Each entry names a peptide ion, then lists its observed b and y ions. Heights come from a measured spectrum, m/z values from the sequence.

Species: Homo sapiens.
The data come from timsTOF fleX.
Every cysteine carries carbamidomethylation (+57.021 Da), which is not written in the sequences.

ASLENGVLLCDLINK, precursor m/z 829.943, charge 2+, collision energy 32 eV
401.2031	493	b4+
487.3239	999	y4+
515.2460	705	b5+
671.3359	287	b7+
762.3815	561	y6+
875.4655	472	y7+
897.5040	226	b9+
988.5496	315	y8+
1144.6394	486	y10+
1285.6456	130	b12+

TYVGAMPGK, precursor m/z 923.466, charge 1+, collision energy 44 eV
265.1183	401	b2+
301.1870	999	y3+
432.2275	538	y4+
492.2453	500	b5+
503.2646	257	y5+
560.2861	999	y6+
623.2858	538	b6+
659.3545	469	y7+
720.3385	605	b7+
822.4178	288	y8+

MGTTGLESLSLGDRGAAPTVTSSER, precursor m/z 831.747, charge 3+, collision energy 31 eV
561.2701	979	b6+
579.2733	524	y5+
702.3473	811	y14++
738.3616	663	b15++
779.3893	821	y7+
809.3987	999	b17++
857.9250	257	b18++
858.9474	742	y17++
1008.5070	752	b21++
1052.0375	811	y21++

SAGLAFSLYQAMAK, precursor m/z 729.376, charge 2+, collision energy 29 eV
216.0979	187	b3+
218.1499	184	y2+
329.1819	451	b4+
349.1904	206	y3+
400.2191	693	b5+
420.2275	264	y4+
547.2875	537	b6+
548.2861	105	y5+
634.3195	151	b7+
711.3494	609	y6+
747.4036	186	b8+
824.4335	378	y7+
910.4669	112	b9+
911.4655	999	y8+
1038.5255	142	b10+
1058.5339	863	y9+
1109.5626	161	b11+
1129.5710	506	y10+
1240.6030	14	b12+
1242.6552	78	y11+
1299.6765	72	y12+
1311.6401	87	b13+

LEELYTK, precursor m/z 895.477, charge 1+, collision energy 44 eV
243.1339	999	b2+
372.1765	593	b3+
411.2238	560	y3+
485.2606	999	b4+
524.3079	505	y4+
648.3239	252	b5+
653.3505	659	y5+
749.3716	922	b6+
782.3931	680	y6+